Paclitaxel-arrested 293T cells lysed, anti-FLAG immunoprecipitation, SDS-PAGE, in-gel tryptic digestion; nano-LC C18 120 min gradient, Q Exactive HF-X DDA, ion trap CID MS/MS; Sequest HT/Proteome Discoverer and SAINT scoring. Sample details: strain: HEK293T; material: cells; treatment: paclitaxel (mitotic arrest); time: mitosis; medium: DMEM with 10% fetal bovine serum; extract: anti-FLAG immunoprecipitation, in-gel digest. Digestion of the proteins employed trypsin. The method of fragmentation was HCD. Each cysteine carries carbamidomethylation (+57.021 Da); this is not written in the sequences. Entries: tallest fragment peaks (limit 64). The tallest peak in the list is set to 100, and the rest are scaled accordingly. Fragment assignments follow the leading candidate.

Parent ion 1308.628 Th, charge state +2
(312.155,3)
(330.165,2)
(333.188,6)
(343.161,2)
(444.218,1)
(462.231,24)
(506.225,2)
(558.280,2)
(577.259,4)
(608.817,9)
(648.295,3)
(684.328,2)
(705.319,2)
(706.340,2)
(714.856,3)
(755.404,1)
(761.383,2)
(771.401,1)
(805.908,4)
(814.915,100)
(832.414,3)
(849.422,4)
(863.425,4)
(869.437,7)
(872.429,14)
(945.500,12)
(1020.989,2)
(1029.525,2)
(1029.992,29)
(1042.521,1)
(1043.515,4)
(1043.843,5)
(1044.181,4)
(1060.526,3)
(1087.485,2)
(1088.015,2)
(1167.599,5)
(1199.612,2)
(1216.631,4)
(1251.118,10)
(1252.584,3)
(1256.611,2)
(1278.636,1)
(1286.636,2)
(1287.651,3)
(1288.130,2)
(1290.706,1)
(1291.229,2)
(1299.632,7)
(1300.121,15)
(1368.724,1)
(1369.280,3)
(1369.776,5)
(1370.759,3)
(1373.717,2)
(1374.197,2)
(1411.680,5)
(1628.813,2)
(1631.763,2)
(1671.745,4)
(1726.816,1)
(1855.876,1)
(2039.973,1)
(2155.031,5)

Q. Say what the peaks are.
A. 333.188 is y3 +ASR | 462.231 is y4 +E | 577.259 is y5 +D | 648.295 is y6 +A | 761.383 is y7 +L | 832.414 is y8 +A | 945.500 is y9 +L | 1060.526 is y10 +D | 1216.631 is y11 +R | 608.817 is y11^2 | 714.856 is y13^2 +PD | 771.401 is y14^2 +L | 1628.813 is y15 +S | 814.915 is y15^2 | 872.429 is y16^2 +D | 1029.992 is y18^2 +WE | 1251.118 is y22^2 | 330.165 is b3 +DTI | 558.280 is b5 +LD | 1671.745 is b14 | 1855.876 is b16 +LA | 2039.973 is b18 +LA | 2155.031 is b19 +D | 444.218 is y4-18 | 1042.521 is y10-18 | 1043.515 is y10-17 | 1199.612 is y11-17 | 1411.680 is y13-17 | 706.340 is y13-17^2 | 805.908 is y15-18^2 | 1726.816 is y16-17 | 863.425 is y16-18^2 | 1020.989 is y18-18^2 | 312.155 is b3-18 | 1299.632 is p-18^2 | 1300.121 is p-17^2

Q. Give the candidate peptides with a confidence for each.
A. DTILDWEDSLPDRDLALADEASR (prob. 99%)

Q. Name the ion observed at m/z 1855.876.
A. What appears at m/z 1855.876 is b16, namely the first 16 residues (DTILDWEDSLPDRDLA), charge 1+.